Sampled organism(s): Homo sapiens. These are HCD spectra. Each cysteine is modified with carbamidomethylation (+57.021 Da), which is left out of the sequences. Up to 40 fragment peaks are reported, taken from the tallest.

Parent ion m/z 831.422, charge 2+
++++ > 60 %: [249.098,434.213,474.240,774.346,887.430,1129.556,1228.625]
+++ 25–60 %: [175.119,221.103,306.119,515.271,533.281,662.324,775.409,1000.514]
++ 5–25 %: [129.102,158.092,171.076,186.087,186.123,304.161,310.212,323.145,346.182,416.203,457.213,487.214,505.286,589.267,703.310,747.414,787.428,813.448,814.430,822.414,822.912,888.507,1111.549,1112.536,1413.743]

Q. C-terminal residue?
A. R, that is, arginine.

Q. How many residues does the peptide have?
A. Length: 15 residues.

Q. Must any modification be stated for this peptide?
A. Yes, list cyclisation to pyroglutamate on the N-terminus.

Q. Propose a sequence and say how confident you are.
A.
1. [Gln->pyro-Glu]-QHGKVEIIANDQGNR	99%

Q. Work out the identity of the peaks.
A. y1-17 158.092, y1 175.119, int(AN) 186.087, int(GK) 186.123, a2 221.103, b2 249.098, b3 306.119, y3 346.182, b4-18 416.203, b4 434.213, y4-17 457.213, y4 474.240, a5 505.286, b5-18 515.271, b5 533.281, y5 589.267, b6 662.324, y6 703.310, a7 747.414, y7 774.346, b7 775.409, p-18^2 822.414, p-17^2 822.912, y8 887.430, y9 1000.514, y10-18 1111.549, y10-17 1112.536, y10 1129.556, y11 1228.625, y13 1413.743

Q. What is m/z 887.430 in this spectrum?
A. That's y8 at m/z 887.430, in other words the last 8 residues (IANDQGNR), charge 1+.

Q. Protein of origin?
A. Heat shock-related 70 kDa protein 2 (HSPA2, P54652), residues 23 to 37 (not unique: other genes encoding it, 4).

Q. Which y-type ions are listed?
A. y1, y3, y4, y5, y6, y7, y8, y9, y10, y11 and y13.